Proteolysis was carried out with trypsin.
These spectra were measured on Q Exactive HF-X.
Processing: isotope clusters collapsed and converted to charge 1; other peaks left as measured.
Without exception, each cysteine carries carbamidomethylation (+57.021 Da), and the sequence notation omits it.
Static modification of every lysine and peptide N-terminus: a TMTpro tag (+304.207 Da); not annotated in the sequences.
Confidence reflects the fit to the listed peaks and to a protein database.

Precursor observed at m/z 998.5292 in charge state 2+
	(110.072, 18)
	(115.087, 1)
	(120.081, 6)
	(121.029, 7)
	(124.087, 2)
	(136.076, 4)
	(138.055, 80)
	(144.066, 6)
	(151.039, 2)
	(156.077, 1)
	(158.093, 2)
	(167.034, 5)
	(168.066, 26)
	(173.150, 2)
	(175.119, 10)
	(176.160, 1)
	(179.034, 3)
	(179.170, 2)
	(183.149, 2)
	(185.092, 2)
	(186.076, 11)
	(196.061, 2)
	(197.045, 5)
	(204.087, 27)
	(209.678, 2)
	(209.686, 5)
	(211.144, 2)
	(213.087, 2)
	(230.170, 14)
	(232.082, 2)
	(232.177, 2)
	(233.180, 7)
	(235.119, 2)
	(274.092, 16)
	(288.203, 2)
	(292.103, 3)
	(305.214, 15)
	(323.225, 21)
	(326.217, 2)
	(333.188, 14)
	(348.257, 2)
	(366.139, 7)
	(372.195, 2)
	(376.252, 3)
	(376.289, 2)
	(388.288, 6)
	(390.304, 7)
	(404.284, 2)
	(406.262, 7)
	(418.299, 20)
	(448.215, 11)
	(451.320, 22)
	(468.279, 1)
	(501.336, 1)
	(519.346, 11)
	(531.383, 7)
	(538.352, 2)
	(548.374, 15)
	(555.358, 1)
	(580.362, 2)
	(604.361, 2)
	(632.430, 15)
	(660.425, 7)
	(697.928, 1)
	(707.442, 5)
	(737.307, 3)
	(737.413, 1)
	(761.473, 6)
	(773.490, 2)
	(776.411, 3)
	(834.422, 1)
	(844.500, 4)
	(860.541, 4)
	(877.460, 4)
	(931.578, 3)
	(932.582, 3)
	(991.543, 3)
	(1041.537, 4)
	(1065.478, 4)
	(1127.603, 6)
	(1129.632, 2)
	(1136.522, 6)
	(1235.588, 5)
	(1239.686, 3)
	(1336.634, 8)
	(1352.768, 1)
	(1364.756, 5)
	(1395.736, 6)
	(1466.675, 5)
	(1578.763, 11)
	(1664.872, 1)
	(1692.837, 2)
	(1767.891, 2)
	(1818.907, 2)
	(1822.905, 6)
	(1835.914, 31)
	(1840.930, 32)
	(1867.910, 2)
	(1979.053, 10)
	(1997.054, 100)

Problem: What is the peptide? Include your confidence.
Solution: LLETVASLQSSDDSAR, 0.99

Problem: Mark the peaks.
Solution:
158.093 y1-NH3
175.119 y1
305.214 whole tag
333.188 y3
390.304 a1
418.299 b1
448.215 y4
531.383 b2
632.430 a3
660.425 b3
737.307 y7
761.473 b4
860.541 b5
931.578 b6
932.582 b6 13C
1065.478 y10
1136.522 y11
1235.588 y12
1336.634 y13
1578.763 y15